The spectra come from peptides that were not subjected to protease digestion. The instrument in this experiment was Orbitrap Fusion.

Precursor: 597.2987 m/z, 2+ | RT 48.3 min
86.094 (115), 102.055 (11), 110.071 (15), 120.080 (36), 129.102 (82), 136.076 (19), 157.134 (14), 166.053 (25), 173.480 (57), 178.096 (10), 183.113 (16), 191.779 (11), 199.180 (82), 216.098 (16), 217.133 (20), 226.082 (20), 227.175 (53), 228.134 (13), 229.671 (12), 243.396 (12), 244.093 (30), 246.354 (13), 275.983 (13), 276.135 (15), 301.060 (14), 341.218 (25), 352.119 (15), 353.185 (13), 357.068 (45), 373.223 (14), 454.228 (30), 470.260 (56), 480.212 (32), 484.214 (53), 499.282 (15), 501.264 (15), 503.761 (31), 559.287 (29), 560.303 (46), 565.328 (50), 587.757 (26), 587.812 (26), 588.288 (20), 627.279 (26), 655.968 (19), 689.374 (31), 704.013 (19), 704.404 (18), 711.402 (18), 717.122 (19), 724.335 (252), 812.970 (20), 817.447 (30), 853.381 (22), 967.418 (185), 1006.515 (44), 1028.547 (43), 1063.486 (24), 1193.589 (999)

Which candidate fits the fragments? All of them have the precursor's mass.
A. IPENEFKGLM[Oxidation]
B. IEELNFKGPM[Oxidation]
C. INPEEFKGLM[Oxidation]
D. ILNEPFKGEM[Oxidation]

Option D, ILNEPFKGEM[Oxidation]. The matched b and y ions number 3 for A, 2 for B, 4 for C and 12 for D.

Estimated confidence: 99%
Fragment assignments: 86.094 -> Imm-L/I, 102.055 -> Imm-E, 120.080 -> Imm-F, 166.053 -> y1+, 199.180 -> a2+, 227.175 -> b2+, 341.218 -> b3+, 352.119 -> y3+, 373.223 -> internal PFK, 454.228 -> internal LNEP, 470.260 -> b4+, 480.212 -> y4+, 484.214 -> y8++, 559.287 -> internal PFKGE, 588.288 -> p-H2O++, 627.279 -> y5+, 724.335 -> y6+, 853.381 -> y7+, 967.418 -> y8+, 1028.547 -> b9+, 1193.589 -> p+